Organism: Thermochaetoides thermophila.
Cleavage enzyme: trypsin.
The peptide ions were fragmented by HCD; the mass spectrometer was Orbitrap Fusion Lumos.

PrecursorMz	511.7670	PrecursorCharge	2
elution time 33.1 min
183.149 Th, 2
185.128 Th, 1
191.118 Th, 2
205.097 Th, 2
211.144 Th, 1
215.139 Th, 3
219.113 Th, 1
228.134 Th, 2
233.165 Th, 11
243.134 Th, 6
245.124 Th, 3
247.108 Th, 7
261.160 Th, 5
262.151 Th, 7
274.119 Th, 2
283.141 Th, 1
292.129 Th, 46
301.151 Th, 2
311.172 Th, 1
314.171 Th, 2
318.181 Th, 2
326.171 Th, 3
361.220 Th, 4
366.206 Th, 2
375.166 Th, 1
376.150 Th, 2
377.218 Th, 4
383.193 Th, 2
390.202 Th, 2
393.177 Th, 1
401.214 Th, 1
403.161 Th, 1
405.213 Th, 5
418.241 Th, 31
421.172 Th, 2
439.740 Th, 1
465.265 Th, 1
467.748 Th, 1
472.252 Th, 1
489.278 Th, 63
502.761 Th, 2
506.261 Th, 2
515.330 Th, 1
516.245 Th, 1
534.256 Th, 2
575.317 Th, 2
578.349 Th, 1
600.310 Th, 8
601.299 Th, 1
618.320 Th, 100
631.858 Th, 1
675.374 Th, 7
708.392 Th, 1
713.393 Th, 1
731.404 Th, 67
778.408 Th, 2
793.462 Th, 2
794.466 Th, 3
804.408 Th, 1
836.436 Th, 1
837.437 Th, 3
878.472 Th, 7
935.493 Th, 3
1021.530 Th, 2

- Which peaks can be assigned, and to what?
  262.151 y(2)+ +SR
361.220 y(3)+ +V
418.241 y(4)+ +G
489.278 y(5)+ +A
618.320 y(6)+ +E
731.404 y(7)+ +L
366.206 y(7)++
878.472 y(8)+ +F
439.740 y(8)++
935.493 y(9)+ +G
292.129 b(3)+ +SGF
405.213 b(4)+ +L
534.256 b(5)+ +E
245.124 y(2)-NH3+
401.214 y(4)-NH3+
472.252 y(5)-NH3+
600.310 y(6)-H2O+
601.299 y(6)-NH3+
301.151 y(6)-NH3++
713.393 y(7)-H2O+
274.119 b(3)-H2O+
516.245 b(5)-H2O+
377.218 a(4)+
506.261 a(5)+
502.761 p-H2O++
205.097 int GF
215.139 int LE-CO
228.134 int AGV
233.165 int FL-CO
243.134 int LE
261.160 int FL
314.171 int LEA
318.181 int GFL
390.202 int FLE

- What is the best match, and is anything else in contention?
    SGFLEAGVSR - 0.99

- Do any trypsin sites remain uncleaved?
  It has none.

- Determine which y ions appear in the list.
  y2, y3, y4, y5, y6, y7, y8 and y9.

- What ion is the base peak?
  m/z 618.320 represents y(6)+, namely the last 6 residues (EAGVSR), charge 1+.